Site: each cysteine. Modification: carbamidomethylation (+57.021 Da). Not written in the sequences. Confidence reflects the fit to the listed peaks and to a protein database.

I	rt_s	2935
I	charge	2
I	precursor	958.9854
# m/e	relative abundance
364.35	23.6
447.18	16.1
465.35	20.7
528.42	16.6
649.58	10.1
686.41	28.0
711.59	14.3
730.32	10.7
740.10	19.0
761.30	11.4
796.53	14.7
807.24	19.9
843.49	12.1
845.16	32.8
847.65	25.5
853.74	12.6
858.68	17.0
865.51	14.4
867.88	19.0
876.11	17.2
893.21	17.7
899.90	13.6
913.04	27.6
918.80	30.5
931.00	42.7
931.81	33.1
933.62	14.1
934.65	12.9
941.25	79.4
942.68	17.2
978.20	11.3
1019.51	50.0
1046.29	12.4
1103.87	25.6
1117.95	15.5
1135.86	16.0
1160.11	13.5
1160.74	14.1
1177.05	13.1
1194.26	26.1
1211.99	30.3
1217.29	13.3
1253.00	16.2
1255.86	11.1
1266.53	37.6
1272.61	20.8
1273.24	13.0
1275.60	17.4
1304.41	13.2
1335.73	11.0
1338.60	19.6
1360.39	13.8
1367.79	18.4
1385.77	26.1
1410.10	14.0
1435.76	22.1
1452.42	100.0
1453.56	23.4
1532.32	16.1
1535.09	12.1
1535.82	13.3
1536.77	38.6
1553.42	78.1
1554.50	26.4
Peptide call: SVPTFLLNSGSYSVTPTF
Confidence: uncertain, 55%
Alternative assignments: none of these - uncertain, 45%
Observed mass: 1915.956 Da
Fragment matches: y3 364.35 | y4 465.35 | y12 1272.61 | y13 1385.77 | b12 1266.53 | y4-H2O 447.18 | y13-H2O 1367.79 | b13-H2O 1335.73 | b14-NH3 1435.76 | b15-H2O 1535.82 | b15-NH3 1536.77

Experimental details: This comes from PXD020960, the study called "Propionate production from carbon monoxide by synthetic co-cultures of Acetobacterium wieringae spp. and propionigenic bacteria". The study covers Acetobacterium wieringae and Anaerotignum neopropionicum DSM 3847. The sample: strain: Acetobacterium wieringae strain JM + Anaerotignum neopropionicum DSM 3847; material: cell pellet; treatment: carbon monoxide with 20 mM acetate; medium: basal medium with 1 mM formate, 0.1 g/L yeast extract, 20 mM acetate, CO/N2/CO2 (50:30:20) headspace; time: day 4; extract: SDS lysate, in-gel trypsin digest; fraction: gel slice 1. The digestion used trypsin. Spectra from LTQ Orbitrap, fragmentation method CID. Low-resolution MS/MS; allow 0.5 m/z on fragment masses.